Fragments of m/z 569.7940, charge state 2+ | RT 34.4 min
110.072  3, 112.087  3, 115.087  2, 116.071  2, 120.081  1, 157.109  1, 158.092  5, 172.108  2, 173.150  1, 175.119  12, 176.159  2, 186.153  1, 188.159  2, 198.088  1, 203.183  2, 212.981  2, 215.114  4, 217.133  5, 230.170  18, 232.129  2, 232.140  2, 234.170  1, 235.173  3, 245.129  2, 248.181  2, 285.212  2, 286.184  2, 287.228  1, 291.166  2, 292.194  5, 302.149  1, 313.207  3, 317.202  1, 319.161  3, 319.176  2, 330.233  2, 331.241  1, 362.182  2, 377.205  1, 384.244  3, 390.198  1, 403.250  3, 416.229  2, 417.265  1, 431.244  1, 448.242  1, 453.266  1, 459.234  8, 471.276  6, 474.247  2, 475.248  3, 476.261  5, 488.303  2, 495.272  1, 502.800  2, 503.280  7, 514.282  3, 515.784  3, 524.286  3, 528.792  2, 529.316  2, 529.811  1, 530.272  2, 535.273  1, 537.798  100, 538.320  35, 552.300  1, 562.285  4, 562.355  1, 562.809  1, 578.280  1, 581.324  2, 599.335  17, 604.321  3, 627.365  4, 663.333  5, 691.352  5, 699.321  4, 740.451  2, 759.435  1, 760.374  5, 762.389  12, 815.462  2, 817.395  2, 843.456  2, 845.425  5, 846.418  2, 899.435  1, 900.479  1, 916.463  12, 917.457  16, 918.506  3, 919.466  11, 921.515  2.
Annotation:
  112.087 imm(R-NH3)
  120.081 imm(F)
  157.109 y1-H2O
  158.092 y1-NH3
  175.119 y1
  215.114 y2-NH3
  230.170 intact tag
  232.140 y2
  362.182 y3-NH3
  377.205 b1
  384.244 b2-CH4SO
  448.242 b2
  459.234 y4-NH3
  471.276 b3-CH4SO
  476.261 y4
  535.273 b3
  537.798 precursor-CH4SO²⁺
  599.335 b4-CH4SO
  604.321 y5
  663.333 b4
  691.352 y6
  762.389 y7
  843.456 b6-CH4SO
  900.479 b7-CH4SO
Sequences that fit:
1. [+229.1629]-M[+15.9949]ASQPFGR - secure
Formula: C46[13C]4H80N13[15N]O14S | Share of listed intensity explained: 50% | Backbone bonds with an ion: 6 of 7 | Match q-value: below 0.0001 | From protein: Eukaryotic elongation factor 2 kinase (EEF2K, F6T489) | Protein positions: 133-140 | Observed mass: 1137.573 Da | Stretches of unproven order: P5-F6

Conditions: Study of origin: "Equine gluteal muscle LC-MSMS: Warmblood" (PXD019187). Sample organism: Equus caballus. Proteins were proteolysed with trypsin. What were the spectra measured on? Q Exactive HF.